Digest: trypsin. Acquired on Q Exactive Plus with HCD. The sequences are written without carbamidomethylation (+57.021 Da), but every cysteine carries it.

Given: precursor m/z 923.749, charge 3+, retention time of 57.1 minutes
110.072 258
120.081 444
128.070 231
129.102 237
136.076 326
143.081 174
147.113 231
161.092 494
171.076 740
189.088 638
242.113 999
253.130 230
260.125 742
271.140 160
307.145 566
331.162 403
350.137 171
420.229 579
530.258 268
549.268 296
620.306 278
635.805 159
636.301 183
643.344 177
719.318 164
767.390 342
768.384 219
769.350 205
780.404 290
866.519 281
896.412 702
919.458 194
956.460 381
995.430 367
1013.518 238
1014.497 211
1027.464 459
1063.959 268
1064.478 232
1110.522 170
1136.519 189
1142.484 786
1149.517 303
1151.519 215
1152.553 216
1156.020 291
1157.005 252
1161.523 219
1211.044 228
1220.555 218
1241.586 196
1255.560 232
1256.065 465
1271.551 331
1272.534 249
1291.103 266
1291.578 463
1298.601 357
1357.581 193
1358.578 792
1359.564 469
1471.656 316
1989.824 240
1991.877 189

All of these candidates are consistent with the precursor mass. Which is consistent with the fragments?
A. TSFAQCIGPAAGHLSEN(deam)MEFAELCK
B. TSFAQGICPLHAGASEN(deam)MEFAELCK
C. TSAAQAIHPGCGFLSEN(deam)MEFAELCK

C, that is, TSAAQAIHPGCGFLSEN(deam)MEFAELCK.

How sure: 99%
Explained peaks: 242.113 -> b3-H2O+; 1358.578 -> y11+; 1142.484 -> y9+; 260.125 -> b3+; 171.076 -> b2-H2O+; 896.412 -> y7+; 189.088 -> b2+; 420.229 -> y3+; 307.145 -> y2+; 161.092 -> a2+; 1256.065 -> y22++ isotope; 1027.464 -> y8+; 120.081 -> imm F; 331.162 -> b4+; 995.430 -> y17++; 1298.601 -> b13+; 767.390 -> y6+; 1271.551 -> y10+; 1471.656 -> y12+; 549.268 -> y4+; 1156.020 -> y20++; 780.404 -> b8+; 620.306 -> y5+; 530.258 -> b6+; 1063.959 -> y18++; 1291.103 -> y23++; 110.072 -> imm H; 1989.824 -> y17+; 129.102 -> y1-H2O+; 1255.560 -> y22++; 147.113 -> y1+; 1211.044 -> y21-H2O++; 1151.519 -> b12+; 643.344 -> b7+; 143.081 -> internal AA; 271.140 -> internal AAQ